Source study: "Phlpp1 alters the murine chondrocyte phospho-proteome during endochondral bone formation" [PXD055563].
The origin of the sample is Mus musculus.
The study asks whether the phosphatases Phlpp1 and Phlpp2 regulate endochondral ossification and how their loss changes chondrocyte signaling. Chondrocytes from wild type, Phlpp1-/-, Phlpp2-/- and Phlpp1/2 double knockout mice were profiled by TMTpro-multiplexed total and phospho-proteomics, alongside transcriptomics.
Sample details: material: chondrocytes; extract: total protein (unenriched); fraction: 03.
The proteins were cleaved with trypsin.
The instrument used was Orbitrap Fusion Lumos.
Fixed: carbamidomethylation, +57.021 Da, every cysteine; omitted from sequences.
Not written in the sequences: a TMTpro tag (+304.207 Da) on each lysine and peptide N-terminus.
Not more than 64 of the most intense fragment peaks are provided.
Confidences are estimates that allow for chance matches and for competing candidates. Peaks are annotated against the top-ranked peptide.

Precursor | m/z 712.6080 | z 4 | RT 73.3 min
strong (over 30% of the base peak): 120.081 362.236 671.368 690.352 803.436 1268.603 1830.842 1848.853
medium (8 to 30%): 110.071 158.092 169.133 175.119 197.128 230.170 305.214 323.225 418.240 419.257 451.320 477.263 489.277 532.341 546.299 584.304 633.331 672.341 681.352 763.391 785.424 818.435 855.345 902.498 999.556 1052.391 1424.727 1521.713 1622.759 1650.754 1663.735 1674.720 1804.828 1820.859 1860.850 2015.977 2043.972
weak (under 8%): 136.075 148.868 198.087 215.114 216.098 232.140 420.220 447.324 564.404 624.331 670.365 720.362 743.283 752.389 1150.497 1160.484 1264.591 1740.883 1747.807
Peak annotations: {"175.12": "y1", "232.14": "y2", "418.24": "y4", "489.28": "y5", "546.30": "y6", "633.33": "y7", "690.35": "y8", "803.44": "y9", "902.50": "y10", "999.56": "y11", "1740.88": "y17", "362.24": "b1", "671.37": "b4", "818.44": "b5", "1521.71": "b11", "1650.75": "b12", "1747.81": "b13", "1848.85": "b14", "158.09": "y1-NH3", "215.11": "y2-NH3", "672.34": "y8-H2O", "785.42": "y9-H2O", "1830.84": "b14-H2O", "1622.76": "a12", "1820.86": "a14", "169.13": "int(PV-CO)", "197.13": "int(PV)", "198.09": "int(SGA-H2O)", "216.10": "int(SGA)", "120.08": "imm(F)", "305.21": "whole tag"}
Proposed peptide: GPPDFSSDEEREPTPVLGSGASVGR
Posterior probability: 0.99
Modified residues: only the fixed ones | Formula: C115[13C]7H192N32[15N]2O44 | Calculated monoisotopic mass: 2846.4007 Da | Mass error: +0.8 ppm | Intensity explained: 67% | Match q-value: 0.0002 | Protein's organism: Mus musculus | Observed mass: 2846.403 Da